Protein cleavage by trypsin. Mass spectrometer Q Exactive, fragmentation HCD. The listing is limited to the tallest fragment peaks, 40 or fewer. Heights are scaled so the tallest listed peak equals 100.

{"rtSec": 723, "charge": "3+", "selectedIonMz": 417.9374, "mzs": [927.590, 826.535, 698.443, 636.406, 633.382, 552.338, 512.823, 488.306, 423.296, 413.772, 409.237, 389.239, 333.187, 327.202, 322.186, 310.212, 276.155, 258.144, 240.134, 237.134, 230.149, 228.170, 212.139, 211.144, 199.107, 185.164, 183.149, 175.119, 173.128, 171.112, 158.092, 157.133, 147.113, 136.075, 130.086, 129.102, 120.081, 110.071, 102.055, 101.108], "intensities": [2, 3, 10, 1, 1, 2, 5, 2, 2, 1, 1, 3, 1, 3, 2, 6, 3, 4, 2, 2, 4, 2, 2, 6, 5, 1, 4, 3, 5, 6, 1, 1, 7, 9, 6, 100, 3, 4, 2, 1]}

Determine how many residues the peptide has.
11 amino acid residues.

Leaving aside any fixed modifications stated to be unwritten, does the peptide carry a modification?
None.

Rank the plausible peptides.
VKPTKPLVIEK
Reliability: high

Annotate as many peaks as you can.
147.113 = y1, 276.155 = y2, 389.239 = y3, 488.306 = y4, 698.443 = y6, 826.535 = y7, 413.772 = y7²⁺, 927.590 = y8, 512.823 = y9²⁺, 228.170 = b2, 129.102 = y1-H2O, 130.086 = y1-NH3, 258.144 = y2-H2O, 211.144 = b2-NH3, 310.212 = int. PLV, 327.202 = int. KPT, 423.296 = int. PLVI, 552.338 = int. PLVIE, 636.406 = int. PTKPLV, 101.108 = immonium K, 102.055 = immonium E

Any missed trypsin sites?
Count: 0.

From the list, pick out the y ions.
y1, y2, y3, y4, y6, y7, y8 and y9.

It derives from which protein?
Elongation factor 1-alpha (tuf, O27132, Methanothermobacter thermautotrophicus), residues 372 to 382.

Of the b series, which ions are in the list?
b2.